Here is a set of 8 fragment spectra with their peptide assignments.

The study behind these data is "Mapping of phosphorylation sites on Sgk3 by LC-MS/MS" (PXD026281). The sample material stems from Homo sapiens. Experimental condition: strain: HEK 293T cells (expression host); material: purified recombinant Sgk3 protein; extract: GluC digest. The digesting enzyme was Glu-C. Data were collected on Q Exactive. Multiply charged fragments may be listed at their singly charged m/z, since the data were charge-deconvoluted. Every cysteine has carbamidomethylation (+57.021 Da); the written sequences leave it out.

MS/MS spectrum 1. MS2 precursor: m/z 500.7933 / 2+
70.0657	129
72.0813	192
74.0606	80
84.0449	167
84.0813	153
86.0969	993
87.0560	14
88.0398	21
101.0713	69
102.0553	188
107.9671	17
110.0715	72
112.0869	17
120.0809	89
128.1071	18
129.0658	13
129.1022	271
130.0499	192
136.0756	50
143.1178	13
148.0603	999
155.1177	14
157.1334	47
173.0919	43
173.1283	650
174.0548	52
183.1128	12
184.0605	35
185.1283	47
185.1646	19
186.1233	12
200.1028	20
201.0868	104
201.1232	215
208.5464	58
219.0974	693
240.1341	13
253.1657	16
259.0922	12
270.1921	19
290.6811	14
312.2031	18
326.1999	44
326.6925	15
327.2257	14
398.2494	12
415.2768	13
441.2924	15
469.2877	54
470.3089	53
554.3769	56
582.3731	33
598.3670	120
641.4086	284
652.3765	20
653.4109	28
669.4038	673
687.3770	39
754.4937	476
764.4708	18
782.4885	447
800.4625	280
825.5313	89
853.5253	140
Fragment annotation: y1 +E (148.0603), y2 +A (219.0974), y6 (687.3770), y7 +L (800.4625), b2 +TV (201.1232), b4 +LR (470.3089), b5 +Q (598.3670), b6 +A (669.4038), b7 +I (782.4885), b8 +A (853.5253), y1-18 (130.0499), y2-18 (201.0868), b2-18 (183.1128), b5-18^2 (290.6811), b6-17 (652.3765), b6-18^2 (326.1999), b6-17^2 (326.6925), b7-18 (764.4708), a1 (74.0606), a2 (173.1283), a6 (641.4086), a7 (754.4937), a8 (825.5313), int. AI-28 (157.1334), int. AI (185.1283), int. QA (200.1028), int. LR (270.1921), int. LRQ (398.2494), int. LRQA (469.2877), Imm-V (72.0813), Imm-E-18 (84.0449), Imm-L/I (86.0969), Imm-Q (101.0713), Imm-E (102.0553), Imm-R-17 (112.0869)
Peptide call: TVLRQAIAE
ID confidence: 99%

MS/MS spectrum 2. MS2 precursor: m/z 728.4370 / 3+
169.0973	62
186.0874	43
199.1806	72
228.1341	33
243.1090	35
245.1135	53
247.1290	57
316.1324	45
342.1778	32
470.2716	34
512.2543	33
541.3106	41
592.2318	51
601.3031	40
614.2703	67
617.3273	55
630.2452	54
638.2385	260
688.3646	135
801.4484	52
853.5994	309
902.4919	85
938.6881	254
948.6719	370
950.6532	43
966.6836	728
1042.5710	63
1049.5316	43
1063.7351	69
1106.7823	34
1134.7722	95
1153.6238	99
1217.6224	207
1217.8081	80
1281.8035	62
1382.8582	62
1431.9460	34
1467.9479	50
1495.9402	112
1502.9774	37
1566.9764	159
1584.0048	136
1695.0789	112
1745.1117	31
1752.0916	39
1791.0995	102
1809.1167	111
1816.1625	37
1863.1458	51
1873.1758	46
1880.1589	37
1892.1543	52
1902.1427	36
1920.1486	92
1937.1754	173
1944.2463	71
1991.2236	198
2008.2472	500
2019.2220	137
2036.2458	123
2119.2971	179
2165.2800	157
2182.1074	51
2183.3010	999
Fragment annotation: y2 +VE (247.1290), y6 (617.3273), y7 +A (688.3646), y8 +I (801.4484), y9 +T (902.4919), y10 +M(ox) (1049.5316), y12 +PA (1217.6224), b7 (853.5994), b8 +I (966.6836), b9 +P (1063.7351), b10 +A (1134.7722), b11 +M(ox) (1281.8035), b12 +T (1382.8582), b13 +I (1495.9402), b14 +A (1566.9764), b15 +K (1695.0789), b16 +N (1809.1167), b17 +A (1880.1589), b18 +G (1937.1754), b19 +V (2036.2458), y12-64 (1153.6238), b8-18 (948.6719), b11-64 (1217.8081), b13-64 (1431.9460), b14-64 (1502.9774), b16-64 (1745.1117), b16-18 (1791.0995), b17-64 (1816.1625), b18-64 (1873.1758), b18-17 (1920.1486), b19-17 (2019.2220), a2 (199.1806), a8 (938.6881), a10 (1106.7823), a13 (1467.9479), a19 (2008.2472), prec (2183.3010), int. PA (169.0973), int. NA (186.0874), int. AGV (228.1341), int. NAG (243.1090), int. PAM(ox) (316.1324), int. NAGV (342.1778), int. PAM(ox)TIA (601.3031)
Peptide call: IIKRTLKIPAM(ox)TIAKNAGVE
ID confidence: 99%

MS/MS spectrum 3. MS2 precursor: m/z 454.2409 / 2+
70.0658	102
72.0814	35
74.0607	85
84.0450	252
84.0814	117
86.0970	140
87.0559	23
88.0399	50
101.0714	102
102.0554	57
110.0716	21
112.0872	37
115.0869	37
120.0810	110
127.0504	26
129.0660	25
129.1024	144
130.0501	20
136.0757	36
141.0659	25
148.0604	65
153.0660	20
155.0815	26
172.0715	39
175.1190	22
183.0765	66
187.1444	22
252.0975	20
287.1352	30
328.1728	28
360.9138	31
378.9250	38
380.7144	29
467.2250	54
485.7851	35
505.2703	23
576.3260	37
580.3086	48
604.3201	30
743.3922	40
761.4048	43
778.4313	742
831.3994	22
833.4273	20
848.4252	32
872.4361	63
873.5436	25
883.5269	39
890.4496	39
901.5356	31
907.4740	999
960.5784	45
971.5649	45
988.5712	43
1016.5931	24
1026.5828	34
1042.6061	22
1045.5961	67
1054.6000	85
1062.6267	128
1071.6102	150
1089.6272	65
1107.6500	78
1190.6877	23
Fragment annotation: y1 +E (148.0604), y3 +YR (467.2250), y4 +L (580.3086), b2 +GN (172.0715), b3 +R (328.1728), b5 +LY (604.3201), b6^2 +R (380.7144), y1-18 (130.0501), y2-17 (287.1352), y6-17 (833.4273), b6-17 (743.3922), a5 (576.3260), prec (907.4740), Imm-E-18 (84.0450), Imm-L/I (86.0970), Imm-N (87.0559), Imm-E (102.0554), Imm-R-17 (112.0872), Imm-Y (136.0757)
Peptide call: GNRLYRE
ID confidence: 90%

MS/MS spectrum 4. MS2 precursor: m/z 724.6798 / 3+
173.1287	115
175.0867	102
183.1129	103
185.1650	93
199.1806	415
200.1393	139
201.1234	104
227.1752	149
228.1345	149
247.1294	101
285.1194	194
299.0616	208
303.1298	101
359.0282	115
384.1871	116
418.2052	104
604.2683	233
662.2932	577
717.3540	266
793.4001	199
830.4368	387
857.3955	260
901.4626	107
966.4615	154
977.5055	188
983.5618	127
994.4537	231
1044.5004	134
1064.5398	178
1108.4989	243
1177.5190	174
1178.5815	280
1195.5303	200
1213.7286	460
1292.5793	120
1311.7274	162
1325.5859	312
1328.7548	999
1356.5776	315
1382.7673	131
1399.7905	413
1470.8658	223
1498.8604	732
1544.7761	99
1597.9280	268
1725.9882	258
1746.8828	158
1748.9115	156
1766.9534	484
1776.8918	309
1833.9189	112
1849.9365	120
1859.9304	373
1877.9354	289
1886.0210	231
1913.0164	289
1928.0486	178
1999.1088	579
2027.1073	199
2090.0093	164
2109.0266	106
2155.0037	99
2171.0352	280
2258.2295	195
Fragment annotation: y3 +RNE (418.2052), y5 +AD (604.2683), y6 +I (717.3540), y7 +L (830.4368), y8 +F (977.5055), y9 +S (1064.5398), y10 +N (1178.5815), b7 (857.3955), b8 +H (994.4537), b9 +N (1108.4989), b10 +S (1195.5303), b7-64 (793.4001), b9-64 (1044.5004), b10-18 (1177.5190), a8 (966.4615)
Peptide call: GRM(ox)VFSYHNSFLIADRNE
ID confidence: 90%

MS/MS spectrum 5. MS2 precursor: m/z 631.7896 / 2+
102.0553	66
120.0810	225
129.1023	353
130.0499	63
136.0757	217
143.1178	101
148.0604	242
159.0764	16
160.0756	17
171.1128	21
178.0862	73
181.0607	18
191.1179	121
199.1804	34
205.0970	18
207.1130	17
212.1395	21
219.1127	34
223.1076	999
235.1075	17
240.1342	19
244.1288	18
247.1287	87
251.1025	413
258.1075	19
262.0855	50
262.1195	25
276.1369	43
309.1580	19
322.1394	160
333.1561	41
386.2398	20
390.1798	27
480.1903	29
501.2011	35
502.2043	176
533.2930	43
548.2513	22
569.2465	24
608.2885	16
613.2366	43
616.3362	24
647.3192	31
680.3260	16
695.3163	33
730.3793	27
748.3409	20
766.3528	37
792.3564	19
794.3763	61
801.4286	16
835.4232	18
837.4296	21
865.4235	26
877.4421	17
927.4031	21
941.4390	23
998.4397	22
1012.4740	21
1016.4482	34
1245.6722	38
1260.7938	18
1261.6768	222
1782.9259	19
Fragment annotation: y1 +E (148.0604), y2 +V (247.1287), y5 +KSA (533.2930), y6 +M(ox) (680.3260), y7 +N (794.3763), y8 +F (941.4390), y9 +A (1012.4740), b2 +SY (251.1025), b3 +A (322.1394), b9 (1016.4482), y1-18 (130.0499), y8-64 (877.4421), b8-18 (927.4031), b9-18 (998.4397), a2 (223.1076), int. AV-28 (143.1178), int. SA (159.0764), int. AV (171.1128), int. AF-28 (191.1179), int. YA-28 (207.1130), int. AF (219.1127), int. YA (235.1075), int. NM(ox) (262.0855), int. FN (262.1195), int. M(ox)K (276.1369), int. AFN (333.1561), int. KSAV (386.2398), int. NM(ox)K (390.1798), int. AFNM(ox) (480.1903), Imm-E (102.0553), Imm-F (120.0810), Imm-Y (136.0757)
Peptide call: SYAFNM(ox)KSAVE
ID confidence: 99%

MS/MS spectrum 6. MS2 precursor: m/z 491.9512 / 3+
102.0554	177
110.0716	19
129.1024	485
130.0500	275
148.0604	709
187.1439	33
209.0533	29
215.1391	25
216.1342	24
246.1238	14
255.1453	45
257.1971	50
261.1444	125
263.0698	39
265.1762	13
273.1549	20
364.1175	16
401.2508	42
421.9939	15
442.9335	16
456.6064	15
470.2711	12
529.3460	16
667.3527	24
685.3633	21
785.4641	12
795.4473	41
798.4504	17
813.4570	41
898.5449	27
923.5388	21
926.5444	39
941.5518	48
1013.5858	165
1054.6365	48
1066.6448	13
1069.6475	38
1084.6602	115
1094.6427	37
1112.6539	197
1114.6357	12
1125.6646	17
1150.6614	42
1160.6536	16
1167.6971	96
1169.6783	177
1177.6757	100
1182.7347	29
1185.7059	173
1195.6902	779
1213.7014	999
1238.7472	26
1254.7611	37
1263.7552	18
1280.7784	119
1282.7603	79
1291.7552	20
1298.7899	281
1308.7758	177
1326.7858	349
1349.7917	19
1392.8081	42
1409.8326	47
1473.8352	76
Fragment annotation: y1 +E (148.0604), y2 +L (261.1444), b3 +GSK (273.1549), b4 +K (401.2508), b5 +K (529.3460), b5^2 (265.1762), b10 (1013.5858), b11 +V (1112.6539), b12 +T (1213.7014), b13 +L (1326.7858), y1-18 (130.0500), b3-18 (255.1453), b11-18 (1094.6427), b12-18 (1195.6902), b13-18 (1308.7758), a11 (1084.6602), a12 (1185.7059), a13 (1298.7899), prec (1473.8352), int. TL-28 (187.1439), int. TL (215.1391), int. SK (216.1342), int. KK (257.1971), Imm-E (102.0554)
Peptide call: GSKKKAAARDVTLE
ID confidence: 99%

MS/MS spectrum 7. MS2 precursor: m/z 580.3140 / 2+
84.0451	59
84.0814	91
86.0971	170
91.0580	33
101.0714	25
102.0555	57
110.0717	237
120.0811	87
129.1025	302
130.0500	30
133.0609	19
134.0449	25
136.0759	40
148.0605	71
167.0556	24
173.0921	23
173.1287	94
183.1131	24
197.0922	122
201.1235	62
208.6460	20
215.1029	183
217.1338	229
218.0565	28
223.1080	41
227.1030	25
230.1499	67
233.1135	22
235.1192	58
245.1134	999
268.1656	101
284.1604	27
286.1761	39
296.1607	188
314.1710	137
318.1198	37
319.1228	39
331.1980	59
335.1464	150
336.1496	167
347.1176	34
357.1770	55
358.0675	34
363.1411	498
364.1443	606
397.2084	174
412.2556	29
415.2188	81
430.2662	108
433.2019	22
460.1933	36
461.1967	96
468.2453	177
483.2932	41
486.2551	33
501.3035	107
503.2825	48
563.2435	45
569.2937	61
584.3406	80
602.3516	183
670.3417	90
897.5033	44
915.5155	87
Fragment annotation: y1 +E (148.0605), y2 +P (245.1134), b2 +(ac)-AT (215.1029), b3 +V (314.1710), b4 +T (415.2188), b5 +A (486.2551), b9 (915.5155), y1-18 (130.0500), y2-18 (227.1030), b2-18 (197.0922), b3-18 (296.1607), b4-18 (397.2084), b5-18 (468.2453), b6-18 (569.2937), b7-18 (670.3417), b9-18 (897.5033), a3 (286.1761), int. TTK (331.1980), int. TTKV (430.2662), Imm-E-18 (84.0451), Imm-K-17 (84.0814), Imm-E (102.0555)
Peptide call: (ac)-ATVTATTKVPE
ID confidence: 99%

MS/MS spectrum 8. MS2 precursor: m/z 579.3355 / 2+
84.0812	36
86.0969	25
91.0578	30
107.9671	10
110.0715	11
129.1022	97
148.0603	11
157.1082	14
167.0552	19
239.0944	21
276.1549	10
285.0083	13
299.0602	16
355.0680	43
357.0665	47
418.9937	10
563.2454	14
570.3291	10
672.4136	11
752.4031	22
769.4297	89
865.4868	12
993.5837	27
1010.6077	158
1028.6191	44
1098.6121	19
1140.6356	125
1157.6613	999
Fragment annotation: y1 +E (148.0603), y2 +K (276.1549), b6 (769.4297), b8 +IK (1010.6077), b6-17 (752.4031), b7-17 (865.4868), b8-17 (993.5837), prec-18^2 (570.3291), prec (1157.6613), Imm-K-17 (84.0812), Imm-L/I (86.0969)
Peptide call: REIVRDIKE
ID confidence: 90%